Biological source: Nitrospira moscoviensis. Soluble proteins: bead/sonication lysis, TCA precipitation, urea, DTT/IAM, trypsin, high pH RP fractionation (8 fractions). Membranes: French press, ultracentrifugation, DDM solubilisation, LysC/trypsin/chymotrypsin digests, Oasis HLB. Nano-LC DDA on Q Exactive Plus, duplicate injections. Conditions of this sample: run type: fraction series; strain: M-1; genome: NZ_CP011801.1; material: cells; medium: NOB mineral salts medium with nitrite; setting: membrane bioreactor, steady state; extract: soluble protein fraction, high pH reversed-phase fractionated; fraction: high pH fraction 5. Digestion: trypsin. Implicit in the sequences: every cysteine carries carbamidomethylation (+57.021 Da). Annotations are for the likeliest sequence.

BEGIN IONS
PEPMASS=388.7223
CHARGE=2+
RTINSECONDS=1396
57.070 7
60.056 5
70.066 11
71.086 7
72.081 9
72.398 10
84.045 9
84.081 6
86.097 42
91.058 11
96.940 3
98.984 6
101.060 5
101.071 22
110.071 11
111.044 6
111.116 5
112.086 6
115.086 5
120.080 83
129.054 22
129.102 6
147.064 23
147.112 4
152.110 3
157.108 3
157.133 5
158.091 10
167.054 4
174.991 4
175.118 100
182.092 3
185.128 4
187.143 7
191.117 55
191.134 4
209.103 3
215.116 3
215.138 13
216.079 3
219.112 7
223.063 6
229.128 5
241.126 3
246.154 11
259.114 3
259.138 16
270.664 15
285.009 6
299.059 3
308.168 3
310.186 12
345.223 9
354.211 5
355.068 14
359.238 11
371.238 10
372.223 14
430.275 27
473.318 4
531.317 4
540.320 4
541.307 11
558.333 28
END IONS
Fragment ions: immonium Q-NH3 84.045, immonium L/I 86.097, immonium Q 101.071, immonium R-NH3 112.086, immonium F 120.080, y_1-H2O 157.108, AL-CO internal 157.133, y_1-NH3 158.091, y_1 175.118, AL internal 185.128, a_2 191.117, b_2 219.112, y_2-NH3 229.128, y_2 246.154, y_3 359.238, y_4 430.275, y_5-NH3 541.307, y_5 558.333
Ranked matches:
- AFQALAR 99%
Modifications: none; Elemental formula: C35H57N11O9; Calculated monoisotopic mass: 775.4341 Da; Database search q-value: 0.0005; Protein match: Outer membrane lipoprotein BamD-like domain-containing protein (NITMOv2_2231, A0A0K2GDF4); Protein positions: 41-47; Precursor neutral mass: 775.430 Da